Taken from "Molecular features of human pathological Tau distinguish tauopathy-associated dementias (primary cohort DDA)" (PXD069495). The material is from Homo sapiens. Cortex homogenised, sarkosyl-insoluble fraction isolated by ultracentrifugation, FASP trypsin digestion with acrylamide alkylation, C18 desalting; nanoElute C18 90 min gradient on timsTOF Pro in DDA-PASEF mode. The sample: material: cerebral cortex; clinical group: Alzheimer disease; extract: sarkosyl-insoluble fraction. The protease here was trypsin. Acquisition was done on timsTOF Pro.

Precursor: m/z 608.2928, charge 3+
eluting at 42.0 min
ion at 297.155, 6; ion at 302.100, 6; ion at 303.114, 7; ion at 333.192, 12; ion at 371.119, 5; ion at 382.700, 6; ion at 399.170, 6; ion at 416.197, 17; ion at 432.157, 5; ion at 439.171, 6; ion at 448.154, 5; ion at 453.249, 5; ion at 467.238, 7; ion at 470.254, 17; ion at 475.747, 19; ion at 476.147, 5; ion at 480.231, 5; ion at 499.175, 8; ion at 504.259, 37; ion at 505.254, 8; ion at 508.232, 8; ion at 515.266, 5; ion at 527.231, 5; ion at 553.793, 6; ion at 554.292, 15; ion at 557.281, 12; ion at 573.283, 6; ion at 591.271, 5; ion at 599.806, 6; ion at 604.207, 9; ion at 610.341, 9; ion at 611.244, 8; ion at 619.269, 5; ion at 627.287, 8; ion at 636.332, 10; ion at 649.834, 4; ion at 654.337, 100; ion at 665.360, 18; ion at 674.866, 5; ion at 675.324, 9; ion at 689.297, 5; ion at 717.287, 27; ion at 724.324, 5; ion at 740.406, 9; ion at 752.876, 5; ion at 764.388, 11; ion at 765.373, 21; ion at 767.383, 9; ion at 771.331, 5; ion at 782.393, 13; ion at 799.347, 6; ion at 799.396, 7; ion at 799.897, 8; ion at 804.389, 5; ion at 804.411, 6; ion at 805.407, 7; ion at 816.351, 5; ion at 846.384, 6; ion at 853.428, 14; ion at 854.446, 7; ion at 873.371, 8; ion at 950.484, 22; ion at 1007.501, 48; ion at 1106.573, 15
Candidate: GDEC[Propionamide]QLVGPAQPSHWK [99%]
Theoretical neutral mass: 1821.8468 Da
Explained intensity: 72%
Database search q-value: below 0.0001
From protein: Plectin (PLEC, Q15149)
Protein positions: 962-977
Observed mass: 1821.857 Da
Order taken from the database: G1-E3, W15-K16
Ion assignments: y5 654.337, y9 1007.501, y9 2+ 504.259, b6 717.287, y8 950.484, y6-NH3 765.373, y8 2+ 475.747, y12-H2O 2+ 665.360, int. C[Propionamide]QL 416.197, y3 470.254, y10 1106.573, y7 853.428, y6 782.393, y2 333.192, y4 557.281, y6-H2O 764.388, y5-H2O 636.332, b5 604.207, y11 2+ 610.341, b8 873.371, int. PSHW 508.232, int. C[Propionamide]Q 303.114, y8-NH3 2+ 467.238, b3 302.100, int. PAQ 297.155, y6-H2O 2+ 382.700, y10 2+ 553.793, int. C[Propionamide]QLV 515.266, a6 689.297, b4 476.147, b7 816.351, int. EC[Propionamide]Q 432.157, y13-NH3 2+ 752.876